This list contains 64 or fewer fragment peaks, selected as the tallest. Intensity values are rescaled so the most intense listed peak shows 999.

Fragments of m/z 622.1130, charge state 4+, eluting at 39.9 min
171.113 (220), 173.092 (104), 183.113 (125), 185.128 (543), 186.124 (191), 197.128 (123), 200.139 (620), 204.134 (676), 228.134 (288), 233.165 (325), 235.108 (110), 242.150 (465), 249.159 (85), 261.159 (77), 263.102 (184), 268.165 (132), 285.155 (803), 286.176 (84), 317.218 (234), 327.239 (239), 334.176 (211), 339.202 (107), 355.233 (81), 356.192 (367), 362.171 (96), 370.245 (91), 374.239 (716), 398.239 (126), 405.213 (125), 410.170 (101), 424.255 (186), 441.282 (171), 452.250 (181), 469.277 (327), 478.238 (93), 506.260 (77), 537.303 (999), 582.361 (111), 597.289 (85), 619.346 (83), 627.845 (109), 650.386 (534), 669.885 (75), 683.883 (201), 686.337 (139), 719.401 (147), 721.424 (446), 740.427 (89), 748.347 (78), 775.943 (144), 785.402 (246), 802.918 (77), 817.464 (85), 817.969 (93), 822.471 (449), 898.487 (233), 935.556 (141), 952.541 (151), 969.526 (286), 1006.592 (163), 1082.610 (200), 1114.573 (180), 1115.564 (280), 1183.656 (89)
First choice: IAGINIPDHKHAVIALTAIYGIGK
Assignment confidence: near certain, 99%
Other candidates: n/a
Modifications: none; Molecular formula: C115H189N31O30; Precursor mass error: +0.5 ppm; Matched intensity: 72%; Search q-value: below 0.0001; From protein: Small ribosomal subunit protein uS13 (rpsM, B6EPU6); Location: 4-27; Precursor neutral mass: 2484.423 Da
Peak assignments:
171.113 220 GI internal
173.092 104 TA internal
183.113 125 ?
185.128 543 b2
186.124 191 y2-18
197.128 123 ?
200.139 620 IN-28 internal
204.134 676 y2
228.134 288 IN internal
233.165 325 ?
235.108 110 ?
242.150 465 b3
249.159 85 ?
261.159 77 ?
263.102 184 ?
268.165 132 ALT-18 internal
285.155 803 GIN internal
286.176 84 ALT internal
317.218 234 y3
327.239 239 a4
334.176 211 IYG internal
339.202 107 ?
355.233 81 b4
356.192 367 AGIN internal
362.171 96 ?
370.245 91 ?
374.239 716 y4
398.239 126 GINI internal
405.213 125 AIYG internal
410.170 101 ?
424.255 186 ?
441.282 171 a5
452.250 181 b5-17
469.277 327 b5
478.238 93 PDHK internal
506.260 77 ?
537.303 999 y5
582.361 111 b6
597.289 85 ?
619.346 83 ?
627.845 109 ?
650.386 534 y6
669.885 75 ?
683.883 201 b13^2
686.337 139 PDHKHA internal
719.401 147 ?
721.424 446 y7
740.427 89 b14^2
748.347 78 ?
775.943 144 b15^2
785.402 246 ?
802.918 77 ?
817.464 85 ?
817.969 93 ?
822.471 449 y8
898.487 233 ?
935.556 141 y9
952.541 151 y18^2
969.526 286 ?
1006.592 163 y10
1082.610 200 ?
1114.573 180 ?
1115.564 280 ?
1183.656 89 ?

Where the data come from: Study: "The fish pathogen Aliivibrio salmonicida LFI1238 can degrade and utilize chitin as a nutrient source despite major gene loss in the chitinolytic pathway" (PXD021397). The analysed material came from Aliivibrio salmonicida LFI1238. Sample details: strain: LFI1238; medium: minimal medium with 1% beta-chitin as sole carbon source; time: mid-exponential phase. Protease used: trypsin. MS/MS on Q Exactive, fragmentation by HCD.